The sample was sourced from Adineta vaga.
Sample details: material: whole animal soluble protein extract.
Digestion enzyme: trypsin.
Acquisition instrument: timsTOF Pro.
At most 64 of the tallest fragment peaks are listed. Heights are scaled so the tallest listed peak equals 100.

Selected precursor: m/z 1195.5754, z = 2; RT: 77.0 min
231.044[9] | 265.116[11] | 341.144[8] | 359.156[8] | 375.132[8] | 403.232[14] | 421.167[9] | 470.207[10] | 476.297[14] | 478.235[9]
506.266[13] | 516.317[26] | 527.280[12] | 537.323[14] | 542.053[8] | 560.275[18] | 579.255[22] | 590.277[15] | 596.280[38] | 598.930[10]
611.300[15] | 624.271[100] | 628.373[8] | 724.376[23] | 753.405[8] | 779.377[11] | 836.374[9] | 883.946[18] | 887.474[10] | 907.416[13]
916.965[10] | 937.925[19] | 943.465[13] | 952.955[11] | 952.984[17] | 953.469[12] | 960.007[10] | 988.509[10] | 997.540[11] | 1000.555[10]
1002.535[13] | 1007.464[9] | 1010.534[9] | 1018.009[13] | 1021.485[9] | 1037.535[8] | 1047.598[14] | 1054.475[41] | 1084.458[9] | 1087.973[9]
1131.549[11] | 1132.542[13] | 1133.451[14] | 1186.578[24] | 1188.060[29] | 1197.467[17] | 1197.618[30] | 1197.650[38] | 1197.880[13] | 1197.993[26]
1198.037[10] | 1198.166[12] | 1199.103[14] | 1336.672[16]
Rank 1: AATDQHPWFGLEQEYTLLDR
Certainty: 90%
Elemental formula: C108H156N28O34 | Explained intensity: 34% | Order not shown by the fragments: A1-D4, Q5-H6, P7-W8, G10-E12, Q13-T16, L18-R20
What each peak is: 403.232 (y3), 516.317 (y4), 1037.535 (y8), 1336.672 (y11), 883.946 (y14^2+), 359.156 (b4), 624.271 (b6), 907.416 (b8), 1054.475 (b9), 937.925 (b16^2+), 943.465 (y15-H2O^2+), 341.144 (b4-H2O), 596.280 (a6), 1186.578 (p-H2O^2+)